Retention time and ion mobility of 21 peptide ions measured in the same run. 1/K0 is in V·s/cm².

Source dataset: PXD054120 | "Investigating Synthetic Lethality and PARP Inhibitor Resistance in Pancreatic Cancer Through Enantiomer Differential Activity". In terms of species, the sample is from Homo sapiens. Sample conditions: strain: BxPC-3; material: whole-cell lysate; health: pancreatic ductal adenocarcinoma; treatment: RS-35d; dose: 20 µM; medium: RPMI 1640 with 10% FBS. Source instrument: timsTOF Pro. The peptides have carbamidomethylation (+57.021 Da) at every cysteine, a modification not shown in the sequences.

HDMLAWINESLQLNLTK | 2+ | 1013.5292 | 53.2 min | 1.195
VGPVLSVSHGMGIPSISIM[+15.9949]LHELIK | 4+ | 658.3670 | 48.9 min | 0.974
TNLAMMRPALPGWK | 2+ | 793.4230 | 38.2 min | 1.079
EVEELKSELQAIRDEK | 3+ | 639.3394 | 31.2 min | 0.891
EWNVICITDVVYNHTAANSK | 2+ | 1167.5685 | 46.2 min | 1.306
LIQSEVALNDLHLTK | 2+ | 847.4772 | 36.4 min | 1.184
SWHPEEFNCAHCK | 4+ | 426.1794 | 19.2 min | 0.759
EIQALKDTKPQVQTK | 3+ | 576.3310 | 18.6 min | 0.852
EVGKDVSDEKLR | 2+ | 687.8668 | 14.5 min | 0.967
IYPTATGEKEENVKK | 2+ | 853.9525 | 14.1 min | 1.133
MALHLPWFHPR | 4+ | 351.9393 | 38.2 min | 0.723
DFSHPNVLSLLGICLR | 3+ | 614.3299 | 57.4 min | 0.909
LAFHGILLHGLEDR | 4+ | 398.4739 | 36.3 min | 0.810
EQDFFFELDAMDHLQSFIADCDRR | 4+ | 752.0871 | 56.7 min | 0.984
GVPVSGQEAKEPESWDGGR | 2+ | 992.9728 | 24.1 min | 1.177
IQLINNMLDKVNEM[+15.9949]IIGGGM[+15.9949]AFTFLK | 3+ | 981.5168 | 57.6 min | 1.216
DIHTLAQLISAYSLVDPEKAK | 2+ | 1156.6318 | 53.1 min | 1.364
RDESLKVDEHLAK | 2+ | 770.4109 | 16.3 min | 1.012
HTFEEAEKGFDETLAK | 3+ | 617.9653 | 28.9 min | 0.909
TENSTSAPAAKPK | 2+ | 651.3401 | 7.5 min | 0.981
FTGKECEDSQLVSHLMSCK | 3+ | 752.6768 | 31.0 min | 1.002